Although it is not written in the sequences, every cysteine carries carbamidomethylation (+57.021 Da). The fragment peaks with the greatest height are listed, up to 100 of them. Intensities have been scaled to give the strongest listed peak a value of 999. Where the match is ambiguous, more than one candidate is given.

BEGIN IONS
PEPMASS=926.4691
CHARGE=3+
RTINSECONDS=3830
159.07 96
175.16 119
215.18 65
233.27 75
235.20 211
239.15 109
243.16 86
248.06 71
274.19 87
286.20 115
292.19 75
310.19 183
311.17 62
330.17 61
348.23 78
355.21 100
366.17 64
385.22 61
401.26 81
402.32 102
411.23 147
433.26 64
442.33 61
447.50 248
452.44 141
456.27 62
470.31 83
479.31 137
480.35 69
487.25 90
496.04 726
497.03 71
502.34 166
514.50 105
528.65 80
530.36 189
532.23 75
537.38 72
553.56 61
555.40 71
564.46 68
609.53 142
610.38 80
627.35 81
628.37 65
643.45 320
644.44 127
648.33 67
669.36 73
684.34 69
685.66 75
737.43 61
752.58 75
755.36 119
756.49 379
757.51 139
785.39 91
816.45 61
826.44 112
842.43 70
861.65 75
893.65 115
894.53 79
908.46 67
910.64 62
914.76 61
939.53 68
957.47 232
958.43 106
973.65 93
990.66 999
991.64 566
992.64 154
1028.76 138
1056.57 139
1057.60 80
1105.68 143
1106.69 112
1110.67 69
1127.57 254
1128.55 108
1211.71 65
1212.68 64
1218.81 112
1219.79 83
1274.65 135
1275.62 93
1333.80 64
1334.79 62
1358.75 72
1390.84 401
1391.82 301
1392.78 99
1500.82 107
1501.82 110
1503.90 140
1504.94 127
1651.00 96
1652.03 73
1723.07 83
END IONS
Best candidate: ATHTSEGASDVAFIGDLDPHLLQNLR
Estimated probability: 0.99
PTMs: none
Share of listed intensity explained: 67%
Precursor neutral mass: 2776.385 Da
Order not shown by the fragments: A1-H3, S5-E6, N24-L25
Annotated peaks: 175.16 -> y1, 292.19 -> b3-H2O, 310.19 -> b3, 385.22 -> y3-NH3, 402.32 -> y3, 411.23 -> b4, 447.50 -> y7++, 470.31 -> a5 or b10-H2O++, 479.31 -> b10++, 496.04 -> y8++, 502.34 -> y13+++, 530.36 -> y4, 553.56 -> y9++, 564.46 -> b12++, 627.35 -> b6, 643.45 -> y5, 644.44 -> y5 isotope, 684.34 -> b7, 737.43 -> b8-H2O, 752.58 -> y13++, 755.36 -> b8, 756.49 -> y6, 757.51 -> y6 isotope, 826.44 -> y14++, 842.43 -> b9, 861.65 -> y15++, 893.65 -> y7, 939.53 -> b10-H2O, 957.47 -> b10, 958.43 -> b10 isotope, 973.65 -> y8-NH3, 990.66 -> y8, 991.64 -> y8 isotope, 1056.57 -> b11, 1057.60 -> b11 isotope, 1105.68 -> y9, 1106.69 -> y9 isotope, 1127.57 -> b12, 1128.55 -> b12 isotope, 1218.81 -> y10, 1219.79 -> y10 isotope, 1274.65 -> b13, 1275.62 -> b13 isotope, 1333.80 -> y11, 1334.79 -> y11 isotope, 1390.84 -> y12, 1391.82 -> y12 isotope, 1503.90 -> y13, 1504.94 -> y13 isotope, 1651.00 -> y14, 1652.03 -> y14 isotope

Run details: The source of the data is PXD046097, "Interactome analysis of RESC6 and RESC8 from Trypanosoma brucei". Organism of origin: Trypanosoma brucei. Experimental condition: strain: procyclic form 29-13; material: mitochondrial extract; extract: streptavidin pulldown of biotinylated proteins; genotype: RESC6-TurboID, RESC14 RNAi. Protease used: trypsin. Instrument: Orbitrap Fusion Lumos (fragmentation by HCD). Fragments were measured at unit resolution, so match them within 0.5 m/z.